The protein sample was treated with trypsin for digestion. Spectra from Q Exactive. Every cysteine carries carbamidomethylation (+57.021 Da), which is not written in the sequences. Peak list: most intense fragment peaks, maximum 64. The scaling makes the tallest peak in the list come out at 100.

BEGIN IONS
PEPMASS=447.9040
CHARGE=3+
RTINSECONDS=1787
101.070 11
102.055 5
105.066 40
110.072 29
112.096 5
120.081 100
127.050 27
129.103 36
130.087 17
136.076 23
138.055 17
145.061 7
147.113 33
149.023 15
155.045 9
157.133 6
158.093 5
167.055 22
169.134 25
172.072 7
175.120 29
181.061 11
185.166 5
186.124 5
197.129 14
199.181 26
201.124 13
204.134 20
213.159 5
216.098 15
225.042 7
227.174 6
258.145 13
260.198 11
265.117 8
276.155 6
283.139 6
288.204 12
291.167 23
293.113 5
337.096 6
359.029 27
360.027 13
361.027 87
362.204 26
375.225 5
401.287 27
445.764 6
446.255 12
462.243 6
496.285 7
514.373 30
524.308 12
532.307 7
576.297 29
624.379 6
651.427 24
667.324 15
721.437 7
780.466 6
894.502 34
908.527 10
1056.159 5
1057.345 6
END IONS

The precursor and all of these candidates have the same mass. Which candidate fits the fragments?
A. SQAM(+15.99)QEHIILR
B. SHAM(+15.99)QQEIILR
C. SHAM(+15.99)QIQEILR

Answer: A, SQAM(+15.99)QEHIILR. The counts of b and y ions that match are 8 for A, 4 for B and 3 for C.

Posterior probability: 90%
Competing matches: SQTMQDHLILR (prob. 5%)
Peak annotations, taking the likeliest candidate:
101.07 → immonium Q
102.06 → immonium E
110.07 → immonium H
158.09 → y1-NH3
175.12 → y1
216.10 → b2
288.20 → y2
401.29 → y3
445.76 → y7-H2O 2+
446.26 → y7-NH3 2+
514.37 → y4
651.43 → y5
780.47 → y6
908.53 → y7